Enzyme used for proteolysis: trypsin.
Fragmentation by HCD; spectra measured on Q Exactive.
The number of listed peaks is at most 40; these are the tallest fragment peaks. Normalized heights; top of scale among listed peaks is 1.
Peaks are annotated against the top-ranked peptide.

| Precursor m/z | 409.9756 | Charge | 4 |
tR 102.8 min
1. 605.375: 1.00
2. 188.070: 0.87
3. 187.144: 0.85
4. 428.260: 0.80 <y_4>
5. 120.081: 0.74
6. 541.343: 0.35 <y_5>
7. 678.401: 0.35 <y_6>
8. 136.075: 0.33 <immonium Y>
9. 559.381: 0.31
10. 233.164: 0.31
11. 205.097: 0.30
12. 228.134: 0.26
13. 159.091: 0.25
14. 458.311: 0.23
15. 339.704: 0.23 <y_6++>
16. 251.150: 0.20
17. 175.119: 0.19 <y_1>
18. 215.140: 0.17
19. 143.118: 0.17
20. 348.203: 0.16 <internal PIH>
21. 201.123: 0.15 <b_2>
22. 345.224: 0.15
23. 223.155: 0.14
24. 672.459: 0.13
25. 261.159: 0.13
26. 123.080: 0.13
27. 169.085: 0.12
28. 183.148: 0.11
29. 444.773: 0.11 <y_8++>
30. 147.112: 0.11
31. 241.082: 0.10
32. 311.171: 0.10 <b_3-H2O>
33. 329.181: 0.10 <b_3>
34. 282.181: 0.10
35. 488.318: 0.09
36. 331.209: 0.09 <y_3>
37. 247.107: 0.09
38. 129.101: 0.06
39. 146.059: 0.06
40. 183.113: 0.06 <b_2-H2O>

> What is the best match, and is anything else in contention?
LSQYQEPIHLPGVR - secure

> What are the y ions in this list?
y1, y3, y4, y5, y6 and y8.